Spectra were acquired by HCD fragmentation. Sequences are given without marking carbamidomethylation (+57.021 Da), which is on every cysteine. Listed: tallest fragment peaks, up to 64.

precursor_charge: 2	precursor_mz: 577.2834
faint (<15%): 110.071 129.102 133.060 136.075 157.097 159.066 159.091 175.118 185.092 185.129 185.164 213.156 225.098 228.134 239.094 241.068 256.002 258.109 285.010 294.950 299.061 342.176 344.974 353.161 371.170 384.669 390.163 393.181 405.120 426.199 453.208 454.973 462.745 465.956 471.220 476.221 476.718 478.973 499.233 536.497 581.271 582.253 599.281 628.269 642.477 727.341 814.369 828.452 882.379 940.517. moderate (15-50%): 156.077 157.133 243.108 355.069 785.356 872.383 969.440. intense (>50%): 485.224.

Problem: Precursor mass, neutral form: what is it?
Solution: In daltons, 1152.552, from (m/z − 1.00728) × 2.

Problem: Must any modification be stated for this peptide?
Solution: No, nothing to report.

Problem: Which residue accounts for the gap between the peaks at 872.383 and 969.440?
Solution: The step is 97.057; proline (P) has residue mass 97.053 and matches it.

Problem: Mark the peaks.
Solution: y1 156.077 | y2 243.108 | y3 342.176 | y4 471.220 | y5 599.281 | y6 785.356 | y6(2+) 393.181 | y7 872.383 | y8 969.440 | y8(2+) 485.224 | b2 185.129 | y2-H2O 225.098 | y4-H2O 453.208 | y5-H2O 581.271 | y5-NH3 582.253 | y6-NH3(2+) 384.669 | y8-H2O(2+) 476.221 | a2 157.133 | internal PS-CO 157.097 | internal PS 185.092 | internal QE 258.109 | internal PSW-H2O 353.161 | internal PSW 371.170 | internal PSWQE 628.269 | internal PSWQEV 727.341 | imm H 110.071 | imm W 159.091

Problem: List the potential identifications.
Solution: {"ALPSWQEVSH": "firm"}

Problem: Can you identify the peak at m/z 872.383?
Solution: You are looking at y7 at m/z 872.383, which corresponds to the last 7 residues (SWQEVSH), charge 1+.

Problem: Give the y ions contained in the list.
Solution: y1, y2, y3, y4, y5, y6, y7 and y8.